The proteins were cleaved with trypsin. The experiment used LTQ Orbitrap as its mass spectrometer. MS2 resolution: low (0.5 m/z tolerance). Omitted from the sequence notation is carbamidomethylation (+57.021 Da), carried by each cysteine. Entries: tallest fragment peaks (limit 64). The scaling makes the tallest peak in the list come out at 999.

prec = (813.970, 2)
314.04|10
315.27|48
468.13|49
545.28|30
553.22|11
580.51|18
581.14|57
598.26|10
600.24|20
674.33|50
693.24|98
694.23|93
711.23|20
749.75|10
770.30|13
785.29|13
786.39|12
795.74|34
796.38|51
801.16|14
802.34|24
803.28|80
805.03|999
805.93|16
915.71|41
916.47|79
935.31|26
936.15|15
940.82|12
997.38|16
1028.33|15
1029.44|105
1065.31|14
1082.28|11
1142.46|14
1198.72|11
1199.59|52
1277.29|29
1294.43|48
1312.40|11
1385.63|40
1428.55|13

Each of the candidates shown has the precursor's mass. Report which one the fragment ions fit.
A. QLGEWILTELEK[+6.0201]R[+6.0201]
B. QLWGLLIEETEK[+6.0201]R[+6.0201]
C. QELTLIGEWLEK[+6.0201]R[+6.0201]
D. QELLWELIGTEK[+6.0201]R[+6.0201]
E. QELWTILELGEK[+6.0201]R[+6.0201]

QLWGLLIEETEK[+6.0201]R[+6.0201], labeled B. Matched b and y ions: 7 for A, 16 for B, 3 for C, 5 for D and 3 for E.

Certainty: confident, 99%
What each peak is: 315.27 (y2); 468.13 (b4-17); 545.28 (y4); 581.14 (b5-17); 598.26 (b5); 600.24 (y10^2); 674.33 (y5); 693.24 (y11^2 or b6-18); 711.23 (b6); 785.29 (y6-18); 796.38 (a7); 803.28 (y6); 805.03 (p-18^2); 916.47 (y7); 935.31 (b8-18); 936.15 (b8-18 13C); 1029.44 (y8); 1199.59 (y10); 1294.43 (b11-18); 1385.63 (y11)